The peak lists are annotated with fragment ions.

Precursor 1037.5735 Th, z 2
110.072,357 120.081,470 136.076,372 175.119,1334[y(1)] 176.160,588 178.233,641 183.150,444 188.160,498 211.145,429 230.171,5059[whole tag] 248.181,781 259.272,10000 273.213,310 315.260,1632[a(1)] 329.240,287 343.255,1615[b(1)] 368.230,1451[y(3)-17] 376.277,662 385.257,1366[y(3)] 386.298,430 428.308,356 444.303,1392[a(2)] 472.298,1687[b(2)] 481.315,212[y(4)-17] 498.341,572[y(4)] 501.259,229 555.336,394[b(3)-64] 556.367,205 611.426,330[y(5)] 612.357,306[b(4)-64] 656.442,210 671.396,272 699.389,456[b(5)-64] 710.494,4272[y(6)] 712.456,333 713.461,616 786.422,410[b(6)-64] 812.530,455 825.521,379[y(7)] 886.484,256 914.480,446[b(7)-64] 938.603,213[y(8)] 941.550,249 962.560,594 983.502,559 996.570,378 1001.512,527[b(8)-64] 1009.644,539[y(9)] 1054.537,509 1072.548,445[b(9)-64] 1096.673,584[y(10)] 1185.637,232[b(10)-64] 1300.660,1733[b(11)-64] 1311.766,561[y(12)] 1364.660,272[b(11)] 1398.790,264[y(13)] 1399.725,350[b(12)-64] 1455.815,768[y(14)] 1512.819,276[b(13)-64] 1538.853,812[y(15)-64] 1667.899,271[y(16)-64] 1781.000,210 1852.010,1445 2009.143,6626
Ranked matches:
1. (tmt)-LEM(ox)GSSQSALDVLLPLR, probability 99%
Error: -0.9 ppm | Intensity explained: 51% | Cleavages seen: 14 of 16 | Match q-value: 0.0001 | Organism: Bacillus subtilis | Neutral mass: 2073.132 Da | Residues the ladder does not order: S6-Q7, P15-L16

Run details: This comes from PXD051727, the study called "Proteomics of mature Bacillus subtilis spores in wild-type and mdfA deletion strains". Material from Bacillus subtilis PY79 was analysed. Experimental condition: strain: PY79; material: mature spores; extract: high pH reversed-phase peptide fraction; fraction: 5. The protease used was trypsin. Recorded on Orbitrap Fusion.